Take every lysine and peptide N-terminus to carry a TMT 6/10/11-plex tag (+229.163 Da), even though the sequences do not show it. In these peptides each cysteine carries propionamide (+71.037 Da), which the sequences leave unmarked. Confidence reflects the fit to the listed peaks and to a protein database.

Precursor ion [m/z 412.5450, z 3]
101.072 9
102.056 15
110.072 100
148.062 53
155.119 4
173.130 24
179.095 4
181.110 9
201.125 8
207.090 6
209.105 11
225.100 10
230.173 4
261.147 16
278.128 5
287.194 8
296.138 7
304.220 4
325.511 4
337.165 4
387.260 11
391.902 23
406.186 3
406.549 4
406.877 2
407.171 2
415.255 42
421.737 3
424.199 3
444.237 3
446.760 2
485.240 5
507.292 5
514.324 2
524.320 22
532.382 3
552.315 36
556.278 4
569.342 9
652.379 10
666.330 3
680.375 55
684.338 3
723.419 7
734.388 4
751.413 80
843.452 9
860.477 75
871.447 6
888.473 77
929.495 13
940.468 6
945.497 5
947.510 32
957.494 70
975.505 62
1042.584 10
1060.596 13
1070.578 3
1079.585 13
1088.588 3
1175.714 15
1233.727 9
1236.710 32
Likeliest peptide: GQHQAHSLE
ID confidence: fairly confident
Molecular formula: C49[13C]4H83N16[15N]O17
Monoisotopic mass: 1234.6257 Da
Explained intensity: 83%
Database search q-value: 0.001
Protein match: Myelin proteolipid protein (Plp1, P60202)
Protein's organism: Mus musculus
Precursor neutral mass: 1234.613 Da
Cleavage: one end was not made by the enzyme
Fragment annotation:
imm. Q	101.072
imm. E	102.056
imm. H	110.072
y1	148.062
internal-SL-CO	173.130
internal-AH-CO	181.110
internal-SL	201.125
internal-HS-H2O	207.090
internal-AH	209.105
internal-HS	225.100
intact tag	230.173
y2	261.147
internal-AHS-H2O	278.128
b1	287.194
internal-AHS	296.138
internal-HQA	337.165
a2	387.260
parent-H2O(3+)	406.549
parent-NH3(3+)	406.877
b2	415.255
internal-QAHS	424.199
y4	485.240
a3	524.320
b3	552.315
y5	556.278
a4	652.379
y6-H2O	666.330
b4	680.375
y6	684.338
a5	723.419
b5-NH3	734.388
b5	751.413
a6	860.477
b6-NH3	871.447
b6	888.473
a7	947.510
b7-H2O	957.494
b7	975.505
a8	1060.596
b8-H2O	1070.578
b8	1088.588

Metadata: organism=Mus musculus. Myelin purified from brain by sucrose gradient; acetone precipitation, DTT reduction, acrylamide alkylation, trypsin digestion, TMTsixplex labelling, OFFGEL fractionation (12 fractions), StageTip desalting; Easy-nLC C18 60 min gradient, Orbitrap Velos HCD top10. Sample details: material: brain myelin; mixed conditions: wild type and FA2H knockout at 6, 13 and 17 months. The peptides result from digestion with trypsin. Instrument = LTQ Orbitrap Velos. Peaks come from MaxQuant's processed lists, in which most multiply charged fragments are given as 1+.